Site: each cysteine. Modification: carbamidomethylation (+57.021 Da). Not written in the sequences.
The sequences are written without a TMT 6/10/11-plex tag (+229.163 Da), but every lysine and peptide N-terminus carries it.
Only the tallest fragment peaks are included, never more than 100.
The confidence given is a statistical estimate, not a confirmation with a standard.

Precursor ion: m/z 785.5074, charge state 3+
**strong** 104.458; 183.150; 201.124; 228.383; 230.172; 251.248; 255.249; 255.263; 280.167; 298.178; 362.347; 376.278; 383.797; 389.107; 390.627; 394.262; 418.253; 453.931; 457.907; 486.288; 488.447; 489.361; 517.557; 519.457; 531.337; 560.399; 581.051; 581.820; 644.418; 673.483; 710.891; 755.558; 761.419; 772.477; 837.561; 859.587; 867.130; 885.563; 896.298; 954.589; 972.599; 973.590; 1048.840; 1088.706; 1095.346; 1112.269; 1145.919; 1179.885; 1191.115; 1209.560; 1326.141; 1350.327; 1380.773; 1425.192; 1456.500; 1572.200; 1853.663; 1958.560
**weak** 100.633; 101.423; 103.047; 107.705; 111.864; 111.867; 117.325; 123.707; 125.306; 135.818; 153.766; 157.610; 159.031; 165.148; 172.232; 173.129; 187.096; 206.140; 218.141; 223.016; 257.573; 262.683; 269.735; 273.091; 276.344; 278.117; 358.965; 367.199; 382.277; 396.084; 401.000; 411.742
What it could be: {"TSIIQLSPLSLLSVIAIK": 0.90}
Precursor mass error: +1.6 ppm; Intensity explained: 38%; Cleavages seen: 11 of 17; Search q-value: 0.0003; Protein match: Obscurin-RhoGEF (MGAL_10B050380, A0A8B6D3Z8); Taxon: Mytilus galloprovincialis
Peak annotations:
* 230.172 = cleaved tag
* 280.167 = int LSP-H2O
* 298.178 = int LSP
* 376.278 = y(1)
* 418.253 = b(2)
* 489.361 = y(2)
* 531.337 = b(3)
* 560.399 = y(3)
* 644.418 = b(4)
* 673.483 = y(4)
* 772.477 = b(5)
* 859.587 = y(6)
* 885.563 = b(6)
* 954.589 = b(7)-H2O
* 972.599 = b(7)

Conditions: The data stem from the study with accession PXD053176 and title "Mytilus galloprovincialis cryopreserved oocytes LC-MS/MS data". The sample derives from Mytilus galloprovincialis. Experimental condition: material: oocytes; multiplexed conditions: seawater control, DMSO 1.5 M, ethylene glycol 1.5 M, each cryoprotectant with flash freezing or monitored slow freezing; fraction: 8. Cleavage enzyme: trypsin. Measurements were performed with LTQ Orbitrap Elite as the instrument.